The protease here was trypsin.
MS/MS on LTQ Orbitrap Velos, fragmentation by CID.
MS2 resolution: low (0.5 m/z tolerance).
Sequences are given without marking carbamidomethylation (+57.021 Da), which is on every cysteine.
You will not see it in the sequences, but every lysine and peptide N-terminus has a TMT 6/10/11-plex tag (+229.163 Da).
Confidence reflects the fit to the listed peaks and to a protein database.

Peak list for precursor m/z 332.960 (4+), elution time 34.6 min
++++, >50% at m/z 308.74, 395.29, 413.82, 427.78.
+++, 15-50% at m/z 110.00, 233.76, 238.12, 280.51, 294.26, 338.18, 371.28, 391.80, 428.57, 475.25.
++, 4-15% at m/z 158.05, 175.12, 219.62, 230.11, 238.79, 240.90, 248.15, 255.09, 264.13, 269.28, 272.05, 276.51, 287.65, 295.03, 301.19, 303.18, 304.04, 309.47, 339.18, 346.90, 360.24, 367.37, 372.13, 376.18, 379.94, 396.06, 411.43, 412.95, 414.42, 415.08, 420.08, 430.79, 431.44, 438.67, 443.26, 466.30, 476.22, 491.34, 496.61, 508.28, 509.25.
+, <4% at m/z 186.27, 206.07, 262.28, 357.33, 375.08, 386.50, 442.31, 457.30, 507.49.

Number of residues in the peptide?
It contains 7 residues.

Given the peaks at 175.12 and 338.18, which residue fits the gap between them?
With a residue mass of 163.06, tyrosine (Y) matches the gap of 163.06.

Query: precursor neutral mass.
Neutral mass: 1327.811 Da; formula: (m/z − 1.00728) × 4.

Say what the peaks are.
  175.12 y1 +R
  338.18 y2 +Y
  475.25 y3 +H
  238.12 y3 2+
  294.26 b1 2+ +K
  371.28 b3 2+ +GP
  427.78 b4 2+ +I
  110.00 H immonium
  476.22 y3 iso1

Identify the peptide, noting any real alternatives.
KGPIHYR - 0.95

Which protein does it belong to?
60S ribosomal protein L13a (PCAL00307_LOCUS20753, A0A7S4A6M8), residues 68 to 74.

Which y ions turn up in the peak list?
y1, y2 and y3.

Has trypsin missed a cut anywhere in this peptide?
1 left uncut: after K1.